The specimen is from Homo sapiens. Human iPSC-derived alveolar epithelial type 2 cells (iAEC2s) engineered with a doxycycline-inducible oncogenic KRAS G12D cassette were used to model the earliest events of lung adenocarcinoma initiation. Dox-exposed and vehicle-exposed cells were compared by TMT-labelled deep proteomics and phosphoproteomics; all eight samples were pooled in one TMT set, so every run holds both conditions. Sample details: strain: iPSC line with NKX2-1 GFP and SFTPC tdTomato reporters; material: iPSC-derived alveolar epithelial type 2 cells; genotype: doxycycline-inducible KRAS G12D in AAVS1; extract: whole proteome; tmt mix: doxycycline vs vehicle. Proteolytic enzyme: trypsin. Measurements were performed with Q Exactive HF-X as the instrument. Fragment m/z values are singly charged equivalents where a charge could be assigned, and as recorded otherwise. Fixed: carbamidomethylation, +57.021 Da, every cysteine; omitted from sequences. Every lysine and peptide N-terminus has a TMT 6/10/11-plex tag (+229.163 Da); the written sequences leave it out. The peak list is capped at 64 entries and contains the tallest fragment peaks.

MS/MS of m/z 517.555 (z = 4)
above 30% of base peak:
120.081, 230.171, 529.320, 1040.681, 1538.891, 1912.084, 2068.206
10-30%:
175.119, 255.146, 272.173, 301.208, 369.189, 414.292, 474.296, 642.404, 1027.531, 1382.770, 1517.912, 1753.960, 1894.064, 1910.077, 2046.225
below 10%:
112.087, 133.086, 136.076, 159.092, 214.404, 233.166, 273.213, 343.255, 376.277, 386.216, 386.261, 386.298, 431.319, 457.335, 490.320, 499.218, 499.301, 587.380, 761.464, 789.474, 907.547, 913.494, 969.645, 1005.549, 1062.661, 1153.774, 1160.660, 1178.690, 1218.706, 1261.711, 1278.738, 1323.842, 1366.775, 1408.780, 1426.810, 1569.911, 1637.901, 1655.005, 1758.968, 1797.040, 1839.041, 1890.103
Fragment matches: imm. R-17 at 112.087, imm. F at 120.081, y1 at 175.119, intact tag at 230.171, y2-17 at 255.146, y2 at 272.173, a1 at 273.213, b1 at 301.208, y3-17 at 369.189, y3 at 386.216, a2 at 386.298, b2 at 414.292, internal LFTD[Cation:Na] at 499.218, y4 at 499.301, b3 at 529.320, b4 at 642.404, b5 at 789.474, y6 at 969.645, b7 at 1027.531, y7 at 1040.681, y8-17 at 1160.660, y9-17 at 1261.711, y9 at 1278.738, y10-17 at 1408.780, y11 at 1538.891
Assignment: AIDLFTDAIKLNPR + a sodium ion in place of a proton (+21.982 Da) (site open)
Confidence in the match: good, 90%
Runners-up: nothing close
Observed mass: 2066.191 Da